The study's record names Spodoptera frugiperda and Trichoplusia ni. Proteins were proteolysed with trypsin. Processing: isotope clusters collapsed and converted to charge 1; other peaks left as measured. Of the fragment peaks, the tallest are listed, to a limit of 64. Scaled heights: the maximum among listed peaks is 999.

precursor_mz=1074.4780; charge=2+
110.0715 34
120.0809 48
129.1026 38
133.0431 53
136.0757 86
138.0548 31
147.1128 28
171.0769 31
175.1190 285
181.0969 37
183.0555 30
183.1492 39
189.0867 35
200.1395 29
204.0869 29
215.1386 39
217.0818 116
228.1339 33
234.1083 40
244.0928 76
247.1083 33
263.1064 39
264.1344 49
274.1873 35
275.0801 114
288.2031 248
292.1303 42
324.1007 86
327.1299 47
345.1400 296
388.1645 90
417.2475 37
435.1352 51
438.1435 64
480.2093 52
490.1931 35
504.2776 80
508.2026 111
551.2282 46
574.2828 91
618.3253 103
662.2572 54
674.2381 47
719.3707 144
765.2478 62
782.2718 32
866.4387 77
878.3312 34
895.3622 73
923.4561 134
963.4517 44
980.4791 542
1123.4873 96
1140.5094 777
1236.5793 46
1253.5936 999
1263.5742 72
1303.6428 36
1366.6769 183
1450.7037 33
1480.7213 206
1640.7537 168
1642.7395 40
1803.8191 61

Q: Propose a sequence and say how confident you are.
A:
1) TDQYC(cam)NILC(cam)GGFTNSEIR, 0.99

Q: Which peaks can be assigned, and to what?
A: 1253.5936 is y11 | 1140.5094 is y10 | 980.4791 is y9 | 345.1400 is b3 | 175.1190 is y1 | 288.2031 is y2 | 1480.7213 is y13 | 1366.6769 is y12 | 1640.7537 is y14 | 719.3707 is y6 | 923.4561 is y8 | 217.0818 is b2 | 275.0801 is int C(cam)N | 508.2026 is b4 | 618.3253 is y5 | 1123.4873 is y10-NH3 | 388.1645 is int C(cam)NI | 324.1007 is int YC(cam) | 136.0757 is Imm-Y | 504.2776 is y4 | 866.4387 is y7 | 244.0928 is int DQ | 895.3622 is b7 | 438.1435 is int YC(cam)N | 765.2478 is b6-NH3 | 1803.8191 is y15 | 133.0431 is Imm-C(cam) | 480.2093 is a4 | 264.1344 is int QY-CO | 120.0809 is Imm-F | 327.1299 is b3-H2O | 551.2282 is int YC(cam)NI | 963.4517 is y9-NH3 | 292.1303 is int QY | 417.2475 is y3 | 490.1931 is b4-H2O | 189.0867 is a2 | 878.3312 is b7-NH3 | 228.1339 is int NI | 782.2718 is b6 | 200.1395 is int NI-CO

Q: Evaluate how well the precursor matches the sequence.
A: The calculated value is m/z 1074.4779, and the resulting error is +0.1 ppm.

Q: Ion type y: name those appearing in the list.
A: y1, y2, y3, y4, y5, y6, y7, y8, y9, y10, y11, y12, y13, y14 and y15.

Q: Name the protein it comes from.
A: SFRICE_009710 (LOC118269773, A0A2H1VL01, Spodoptera frugiperda), residues 332 to 349.